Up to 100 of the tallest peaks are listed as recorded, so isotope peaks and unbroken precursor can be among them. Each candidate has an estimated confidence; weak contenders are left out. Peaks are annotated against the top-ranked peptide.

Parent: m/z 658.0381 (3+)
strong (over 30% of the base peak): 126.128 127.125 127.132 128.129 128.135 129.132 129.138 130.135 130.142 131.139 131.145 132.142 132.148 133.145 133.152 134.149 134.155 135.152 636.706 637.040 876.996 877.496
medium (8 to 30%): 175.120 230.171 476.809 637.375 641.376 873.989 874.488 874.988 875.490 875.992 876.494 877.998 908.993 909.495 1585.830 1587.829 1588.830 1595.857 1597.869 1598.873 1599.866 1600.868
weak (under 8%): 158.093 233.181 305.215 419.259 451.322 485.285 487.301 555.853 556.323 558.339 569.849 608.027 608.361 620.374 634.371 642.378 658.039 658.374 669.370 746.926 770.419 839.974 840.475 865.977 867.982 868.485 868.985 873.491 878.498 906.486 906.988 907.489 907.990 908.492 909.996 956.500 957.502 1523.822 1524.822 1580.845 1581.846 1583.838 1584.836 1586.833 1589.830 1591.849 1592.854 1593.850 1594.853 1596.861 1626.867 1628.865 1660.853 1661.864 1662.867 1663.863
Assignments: 126.13: tag reporter, 127.13: tag reporter, 127.13: tag reporter, 128.13: tag reporter, 128.14: tag reporter, 129.13: tag reporter, 129.14: tag reporter, 130.14: tag reporter, 130.14: tag reporter, 131.14: tag reporter, 131.15: tag reporter, 132.14: tag reporter, 132.15: tag reporter, 133.15: tag reporter, 133.15: tag reporter, 134.15: tag reporter, 134.16: tag reporter, 135.15: tag reporter, 158.09: y1-NH3, 175.12: y1, 305.22: whole tag, 419.26: b1, 476.81: b3^2+, 487.30: y4, 558.34: y5, 569.85: b4^2+, 634.37: b5^2+, 636.71: parent-CH4SO^3+, 637.04: parent-CH4SO^3+ 13C, 637.38: parent-CH4SO^3+ 13C2, 641.38: y6-CH4SO, 642.38: y6-CH4SO 13C, 658.04: parent^3+, 658.37: parent^3+ 13C, 770.42: b8-NH3^2+, 956.50: y8-CH4SO, 957.50: y8-CH4SO 13C
Peptide: [TMTpro]-NTK[TMTpro]WEM[Oxidation]AAQLR [high]
Theoretical neutral mass: 1971.0857 Da; Mass error: +3.4 ppm; Source protein: Neurofilament heavy polypeptide (Nefh, P19246); Residues: 371-381; Protein's organism: Mus musculus; Precursor neutral mass: 1971.092 Da

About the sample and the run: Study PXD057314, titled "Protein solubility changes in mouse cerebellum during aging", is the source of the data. The biological material was derived from Mus musculus. The sample: run type: fraction series; material: cerebellum; fraction: 20. The proteins were cleaved with trypsin. Acquisition: HCD on Orbitrap Exploris 480.